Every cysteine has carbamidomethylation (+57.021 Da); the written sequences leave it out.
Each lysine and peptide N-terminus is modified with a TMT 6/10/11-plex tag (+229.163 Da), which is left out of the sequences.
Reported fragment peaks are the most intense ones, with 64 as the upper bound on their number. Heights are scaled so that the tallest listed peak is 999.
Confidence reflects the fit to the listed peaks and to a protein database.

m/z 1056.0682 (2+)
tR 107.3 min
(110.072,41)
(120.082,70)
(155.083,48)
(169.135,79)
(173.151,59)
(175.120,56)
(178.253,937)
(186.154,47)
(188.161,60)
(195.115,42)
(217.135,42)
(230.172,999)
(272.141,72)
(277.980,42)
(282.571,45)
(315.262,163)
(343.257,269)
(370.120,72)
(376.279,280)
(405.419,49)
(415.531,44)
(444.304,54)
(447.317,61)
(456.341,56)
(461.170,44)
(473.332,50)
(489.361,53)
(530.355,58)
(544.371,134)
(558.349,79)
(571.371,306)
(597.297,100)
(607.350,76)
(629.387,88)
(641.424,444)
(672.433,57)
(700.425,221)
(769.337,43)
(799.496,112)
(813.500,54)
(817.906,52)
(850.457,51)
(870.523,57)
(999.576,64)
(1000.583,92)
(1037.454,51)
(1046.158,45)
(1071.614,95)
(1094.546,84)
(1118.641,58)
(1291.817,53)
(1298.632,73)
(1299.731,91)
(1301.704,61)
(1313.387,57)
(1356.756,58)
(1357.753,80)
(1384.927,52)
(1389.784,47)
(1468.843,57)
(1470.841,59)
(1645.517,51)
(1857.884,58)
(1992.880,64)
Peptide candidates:
* LIDLEGFTQEECAK, 98%
Monoisotopic mass: 2110.1022 Da | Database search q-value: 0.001 | Protein: UPF0251 protein Dhaf_1981 (Dhaf_1981, B8FRA6) | Location: 44-57 | Protein's organism: Desulfitobacterium hafniense | Residues the ladder does not order: L4-E5, Q9-E11
Assigned peaks:
(110.072,41) "?"
(120.082,70) "imm(F)"
(155.083,48) "?"
(169.135,79) "?"
(173.151,59) "?"
(175.120,56) "?"
(178.253,937) "?"
(186.154,47) "?"
(188.161,60) "?"
(195.115,42) "?"
(217.135,42) "?"
(230.172,999) "intact tag"
(272.141,72) "?"
(277.980,42) "?"
(282.571,45) "?"
(315.262,163) "a1"
(343.257,269) "b1"
(370.120,72) "?"
(376.279,280) "y1"
(405.419,49) "?"
(415.531,44) "?"
(444.304,54) "?"
(447.317,61) "y2"
(456.341,56) "b2"
(461.170,44) "?"
(473.332,50) "?"
(489.361,53) "?"
(530.355,58) "?"
(544.371,134) "?"
(558.349,79) "?"
(571.371,306) "b3"
(597.297,100) "?"
(607.350,76) "y3"
(629.387,88) "?"
(641.424,444) "?"
(672.433,57) "?"
(700.425,221) "?"
(769.337,43) "?"
(799.496,112) "?"
(813.500,54) "b5"
(817.906,52) "?"
(850.457,51) "?"
(870.523,57) "b6"
(999.576,64) "b7-H2O"
(1000.583,92) "?"
(1037.454,51) "?"
(1046.158,45) "?"
(1071.614,95) "?"
(1094.546,84) "y7"
(1118.641,58) "b8"
(1291.817,53) "?"
(1298.632,73) "y9"
(1299.731,91) "?"
(1301.704,61) "?"
(1313.387,57) "?"
(1356.756,58) "?"
(1357.753,80) "?"
(1384.927,52) "?"
(1389.784,47) "?"
(1468.843,57) "?"
(1470.841,59) "?"
(1645.517,51) "?"
(1857.884,58) "?"
(1992.880,64) "?"

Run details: Origin (species): Desulfitobacterium hafniense DCB-2. Recorded for this sample: strain: DCB-2; material: cells; extract: OFF-Gel peptide fraction; fraction: 01. Proteins were proteolysed with trypsin. Run on Orbitrap Fusion Lumos, fragmented with HCD.